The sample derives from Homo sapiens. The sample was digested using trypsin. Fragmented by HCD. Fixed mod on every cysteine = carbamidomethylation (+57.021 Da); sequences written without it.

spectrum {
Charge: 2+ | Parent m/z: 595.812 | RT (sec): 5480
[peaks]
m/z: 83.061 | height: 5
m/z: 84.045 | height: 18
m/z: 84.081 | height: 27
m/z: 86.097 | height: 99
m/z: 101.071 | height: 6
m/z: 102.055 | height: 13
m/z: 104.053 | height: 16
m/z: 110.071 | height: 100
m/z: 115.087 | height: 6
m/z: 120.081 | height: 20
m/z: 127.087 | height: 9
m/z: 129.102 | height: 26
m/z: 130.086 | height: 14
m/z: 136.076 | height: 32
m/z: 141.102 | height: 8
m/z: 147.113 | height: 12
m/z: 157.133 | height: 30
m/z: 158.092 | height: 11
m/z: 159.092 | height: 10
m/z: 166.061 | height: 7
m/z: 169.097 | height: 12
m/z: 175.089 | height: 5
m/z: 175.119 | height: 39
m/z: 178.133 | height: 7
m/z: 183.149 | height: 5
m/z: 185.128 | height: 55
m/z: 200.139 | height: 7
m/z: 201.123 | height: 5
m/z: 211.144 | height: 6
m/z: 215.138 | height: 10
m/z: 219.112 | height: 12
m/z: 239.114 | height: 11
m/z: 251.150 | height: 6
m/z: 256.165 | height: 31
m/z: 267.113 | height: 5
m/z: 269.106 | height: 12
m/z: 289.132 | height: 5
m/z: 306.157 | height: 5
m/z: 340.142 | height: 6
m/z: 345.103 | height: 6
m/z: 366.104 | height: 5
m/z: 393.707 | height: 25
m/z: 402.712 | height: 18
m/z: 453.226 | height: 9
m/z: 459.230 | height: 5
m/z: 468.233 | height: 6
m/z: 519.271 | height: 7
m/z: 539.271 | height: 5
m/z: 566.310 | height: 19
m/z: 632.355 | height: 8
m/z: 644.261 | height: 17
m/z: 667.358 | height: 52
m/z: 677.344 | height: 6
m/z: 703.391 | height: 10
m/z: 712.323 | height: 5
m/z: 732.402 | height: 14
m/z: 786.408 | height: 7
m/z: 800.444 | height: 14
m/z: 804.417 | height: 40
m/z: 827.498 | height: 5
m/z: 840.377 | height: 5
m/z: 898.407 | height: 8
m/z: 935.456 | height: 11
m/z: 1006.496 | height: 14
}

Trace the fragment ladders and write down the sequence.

The 2+ precursor at m/z 595.812 corresponds to a neutral mass of 1189.609 Da.

The y-ion series, read from the C-terminus, with a start of 19.018 (water plus a proton):
y1 175.119: +156.101 = R
y2 306.157: +131.038 = M
y3 453.226: +147.069 = F
y4 566.310: +113.084 = L/I
y5 667.358: +101.048 = T
y6 804.417: +137.059 = H
y7 935.456: +131.039 = M
y8 1006.496: +71.040 = A
MH+ exceeds the last y ion by 184.12, corresponding to perhaps A + L/I (order unknown)

We read the b series from the N-terminus, starting from a proton (1.007):
b2 185.128: +184.121 = perhaps A + L/I (order unknown)
b3 256.165: +71.037 = A

The steps fix [184.121 Da]AMHTLFMR, where a mass stands for residues that they leave open. Any L could be I.

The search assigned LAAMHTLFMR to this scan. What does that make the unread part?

184.121 = LA (calculated 184.121)
Total: 1189.610 Da calculated, 1189.609 Da from the precursor.

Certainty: very high, 99%
Annotation:
- 175.119: y1
- 306.157: y2
- 453.226: y3
- 566.310: y4
- 667.358: y5
- 804.417: y6
- 402.712: y6^2+
- 935.456: y7
- 468.233: y7^2+
- 1006.496: y8
- 539.271: y9^2+
- 185.128: b2
- 256.165: b3
- 158.092: y1-17
- 289.132: y2-17
- 786.408: y6-18
- 393.707: y6-18^2+
- 459.230: y7-18^2+
- 157.133: a2
- 215.138: internal TL
- 239.114: internal HT
- 269.106: internal MH
- 340.142: internal AMH
- 86.097: Imm-L/I
- 104.053: Imm-M
- 110.071: Imm-H
- 120.081: Imm-F